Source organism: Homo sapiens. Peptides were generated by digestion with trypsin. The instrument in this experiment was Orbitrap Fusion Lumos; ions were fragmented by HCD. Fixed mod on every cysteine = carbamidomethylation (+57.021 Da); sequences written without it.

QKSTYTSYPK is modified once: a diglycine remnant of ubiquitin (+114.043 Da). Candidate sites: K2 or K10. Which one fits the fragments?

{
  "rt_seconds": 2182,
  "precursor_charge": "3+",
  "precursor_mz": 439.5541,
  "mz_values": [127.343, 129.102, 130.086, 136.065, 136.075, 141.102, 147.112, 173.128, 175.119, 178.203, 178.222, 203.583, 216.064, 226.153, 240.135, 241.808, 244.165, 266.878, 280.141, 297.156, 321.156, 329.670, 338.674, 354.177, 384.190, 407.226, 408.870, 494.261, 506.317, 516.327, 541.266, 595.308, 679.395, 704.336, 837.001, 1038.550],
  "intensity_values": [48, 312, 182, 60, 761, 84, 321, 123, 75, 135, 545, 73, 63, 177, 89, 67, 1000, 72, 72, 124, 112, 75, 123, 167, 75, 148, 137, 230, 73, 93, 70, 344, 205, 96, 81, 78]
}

y1 at 147.112, y2 at 244.165 and y5 at 595.308 can be matched with the modification on K2, but not with it on K10. Assigned site K2: QK(gg)STYTSYPK.

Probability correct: 99%
Identified fragments:
- 129.102: y1-18
- 130.086: y1-17
- 136.075: Y immonium
- 147.112: y1
- 226.153: y2-18
- 244.165: y2
- 280.141: b4(2+)
- 354.177: b2-17
- 407.226: y3
- 494.261: y4
- 541.266: b4-18
- 595.308: y5
- 704.336: b5-18